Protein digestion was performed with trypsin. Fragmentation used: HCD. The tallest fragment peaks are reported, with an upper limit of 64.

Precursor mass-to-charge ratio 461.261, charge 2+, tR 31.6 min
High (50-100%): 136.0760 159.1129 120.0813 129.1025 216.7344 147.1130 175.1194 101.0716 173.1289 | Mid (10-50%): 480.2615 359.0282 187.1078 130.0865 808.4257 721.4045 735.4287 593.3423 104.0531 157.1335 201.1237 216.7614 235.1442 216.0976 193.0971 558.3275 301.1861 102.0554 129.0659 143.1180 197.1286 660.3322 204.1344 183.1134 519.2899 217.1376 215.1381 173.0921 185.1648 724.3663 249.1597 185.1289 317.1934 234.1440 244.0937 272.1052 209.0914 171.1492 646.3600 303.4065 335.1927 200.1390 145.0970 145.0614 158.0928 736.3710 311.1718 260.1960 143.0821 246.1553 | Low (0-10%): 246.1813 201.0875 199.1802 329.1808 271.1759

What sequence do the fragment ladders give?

A precursor at m/z 461.261 with charge 2+ means a neutral mass of 920.507 Da.

y ladder, read from the C-terminal end, beginning with water plus a proton (19.018):
y1 175.1194: +156.1016 = R
y2 246.1553: +71.0359 = A
y3 317.1934: +71.0381 = A
y4 480.2615: +163.0681 = Y
y5 593.3423: +113.0808 = L/I
y6 721.4045: +128.0622 = Q
y7 808.4257: +87.0212 = S
Going from the last y ion to the whole peptide (MH+): 113.09 = L/I

b series (read from the N-terminus; start 1.007, a proton):
b2 201.1237: +200.1164 = a gap, perhaps L/I + S, or T + V
b3 329.1808: +128.0571 = Q

LSQIYAAR, calculated mass 920.508 Da, is the peptide that was matched. Telling L from I takes more than these masses.

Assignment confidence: almost certain, 99%
Fragment ions:
| m/z | ion |
|---|---|
| 101.0716 | imm(Q) |
| 136.0760 | imm(Y) |
| 158.0928 | y1-NH3 |
| 173.1289 | a2 |
| 175.1194 | y1 |
| 183.1134 | b2-H2O |
| 201.1237 | b2 |
| 246.1553 | y2 |
| 301.1861 | a3 |
| 311.1718 | b3-H2O |
| 317.1934 | y3 |
| 329.1808 | b3 |
| 480.2615 | y4 |
| 593.3423 | y5 |
| 721.4045 | y6 |
| 808.4257 | y7 |